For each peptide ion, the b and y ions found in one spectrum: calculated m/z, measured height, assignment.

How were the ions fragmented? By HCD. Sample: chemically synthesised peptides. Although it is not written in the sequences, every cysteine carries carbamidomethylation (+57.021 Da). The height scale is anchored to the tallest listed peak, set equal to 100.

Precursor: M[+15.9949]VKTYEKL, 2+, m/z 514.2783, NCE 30
  (768.360;100) <b(6)>
  (260.197;67) <y(2)>
  (781.445;51) <y(6)>
  (653.350;39) <y(5)>
  (132.102;36) <y(1)>
  (448.731;29) <b(7)++>
  (247.111;28) <b(2)>
  (639.317;26) <b(5)>
  (375.206;13) <b(3)>
  (896.455;13) <b(7)>
  (476.254;11) <b(4)>
  (552.303;11) <y(4)>
  (327.179;9) <y(5)++>
  (389.239;7) <y(3)>
  (391.226;7) <y(6)++>
  (880.514;6) <y(7)>

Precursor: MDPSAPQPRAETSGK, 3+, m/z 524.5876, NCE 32
  (663.344;100) <y(13)++>
  (614.818;68) <y(12)++>
  (535.783;66) <y(10)++>
  (571.302;36) <y(11)++>
  (147.113;23) <y(1)>
  (247.075;22) <b(2)>
  (204.134;16) <y(2)>
  (1070.559;13) <y(10)>
  (720.857;9) <y(14)++>
  (845.448;7) <y(8)>
  (291.166;4) <y(3)>
  (392.214;4) <y(4)>
  (423.227;3) <y(8)++>
  (487.257;2) <y(9)++>
  (684.814;2) <b(13)++>
  (1141.596;2) <y(11)>
  (1228.628;2) <y(12)>
  (727.308;1) <b(7)>

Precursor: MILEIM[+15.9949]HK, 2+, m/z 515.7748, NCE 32
  (786.418;100) <y(6)>
  (245.132;45) <b(2)>
  (673.334;37) <y(5)>
  (544.291;26) <y(4)>
  (284.172;21) <y(2)>
  (393.713;21) <y(6)++>
  (431.207;14) <y(3)>
  (899.502;12) <y(7)>
  (450.255;8) <y(7)++>
  (358.216;6) <b(3)>
  (147.113;3) <y(1)>
  (487.258;3) <b(4)>
  (337.171;1) <y(5)++>

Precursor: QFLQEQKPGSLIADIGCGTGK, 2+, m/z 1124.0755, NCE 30
  (1345.678;100) <y(14)>
  (692.340;46) <y(7)>
  (579.255;31) <y(6)>
  (878.404;21) <y(9)>
  (807.367;15) <y(8)>
  (1473.773;15) <y(15)>
  (389.218;13) <b(3)>
  (646.320;11) <b(5)>
  (986.512;11) <y(19)++>
  (1555.812;11) <b(14)>
  (276.134;10) <b(2)>
  (362.203;10) <y(4)>
  (902.473;10) <b(7)>
  (517.277;8) <b(4)>
  (774.378;8) <b(6)>
  (929.970;8) <y(18)++>
  (991.488;8) <y(10)>
  (522.234;7) <y(5)>
  (1730.874;7) <y(17)>
  (1060.046;5) <y(20)++>
  (1369.747;5) <b(12)>
  (1601.832;5) <y(16)>
  (1668.896;5) <b(15)>
  (204.134;3) <y(2)>
  (305.182;3) <y(3)>
  (778.409;3) <b(14)++>
  (865.941;3) <y(17)++>
  (1051.023;3) <b(20)++>
  (1104.572;3) <y(11)>
  (1191.604;3) <y(12)>
  (1248.625;3) <y(13)>
  (1440.785;3) <b(13)>
  (1858.933;3) <y(18)>
  (737.390;2) <y(15)++>
  (1256.663;2) <b(11)>

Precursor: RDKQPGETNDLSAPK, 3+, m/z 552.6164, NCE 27
  (564.780;100) <y(11)++>
  (244.166;92) <y(2)>
  (571.265;60) <b(10)++>
  (528.289;58) <b(4)>
  (706.842;52) <b(13)++>
  (406.206;45) <b(7)++>
  (845.436;40) <y(8)>
  (515.319;27) <y(5)>
  (744.389;27) <y(7)>
  (341.685;22) <b(6)++>
  (400.230;22) <b(3)>
  (671.323;22) <b(12)++>
  (456.730;19) <b(8)++>
  (627.807;16) <b(11)++>
  (1128.553;16) <y(11)>
  (630.346;15) <y(6)>
  (315.203;13) <y(3)>
  (974.479;13) <y(9)>
  (1031.500;12) <y(10)>
  (402.235;11) <y(4)>
  (513.752;11) <b(9)++>
  (313.174;10) <b(5)++>
  (811.406;9) <b(7)>
  (264.648;8) <b(4)++>
  (147.113;7) <y(1)>
  (272.135;7) <b(2)>
  (423.222;5) <y(8)++>
  (628.810;3) <y(12)++>
  (682.363;3) <b(6)>
  (912.453;1) <b(8)>
  (1412.676;1) <b(13)>

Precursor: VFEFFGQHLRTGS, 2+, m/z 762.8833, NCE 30
  (855.443;100) <y(8)>
  (247.144;84) <b(2)>
  (376.187;71) <b(3)>
  (1002.512;71) <y(9)>
  (575.294;54) <y(10)++>
  (670.363;49) <y(6)>
  (639.815;48) <y(11)++>
  (713.349;48) <y(12)++>
  (420.220;46) <y(4)>
  (1149.580;43) <y(10)>
  (1278.623;38) <y(11)>
  (533.304;37) <y(5)>
  (501.759;29) <y(9)++>
  (631.327;28) <b(10)++>
  (523.255;19) <b(4)>
  (798.422;16) <y(7)>
  (428.225;9) <y(8)++>
  (992.462;8) <b(8)>
  (710.362;7) <b(12)++>
  (1105.547;7) <b(9)>
  (681.851;5) <b(11)++>
  (1425.691;4) <y(12)>
  (264.119;2) <y(3)>
  (335.685;2) <y(6)++>
  (727.345;2) <b(6)>

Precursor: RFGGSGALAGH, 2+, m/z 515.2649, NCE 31
  (156.077;100) <y(1)>
  (213.098;62) <y(2)>
  (874.453;58) <b(10)>
  (817.432;29) <b(9)>
  (284.135;25) <y(3)>
  (746.394;19) <b(8)>
  (633.310;13) <b(7)>
  (397.219;5) <y(4)>
  (373.701;3) <b(8)++>
  (562.273;3) <b(6)>
  (317.159;2) <b(7)++>
  (409.219;2) <b(9)++>
  (873.421;1) <y(10)>

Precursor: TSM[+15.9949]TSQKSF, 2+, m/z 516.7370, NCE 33
  (697.352;100) <y(6)>
  (189.087;86) <b(2)>
  (166.086;84) <y(1)>
  (253.118;82) <y(2)>
  (381.213;79) <y(3)>
  (596.304;60) <y(5)>
  (844.387;59) <y(7)>
  (336.122;34) <b(3)>
  (509.272;26) <y(4)>
  (931.419;26) <y(8)>
  (867.388;23) <b(8)>
  (422.697;20) <y(7)++>
  (466.213;13) <y(8)++>
  (437.170;12) <b(4)>
  (652.261;11) <b(6)>

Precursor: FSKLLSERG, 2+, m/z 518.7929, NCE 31
  (674.383;100) <y(6)>
  (561.299;96) <y(5)>
  (401.743;65) <y(7)++>
  (448.215;44) <y(4)>
  (445.259;41) <y(8)++>
  (476.287;24) <b(4)>
  (802.478;24) <y(7)>
  (363.203;13) <b(3)>
  (889.510;13) <y(8)>
  (235.108;9) <b(2)>
  (589.371;6) <b(5)>
  (232.140;4) <y(2)>
  (361.183;3) <y(3)>
  (481.277;2) <b(8)++>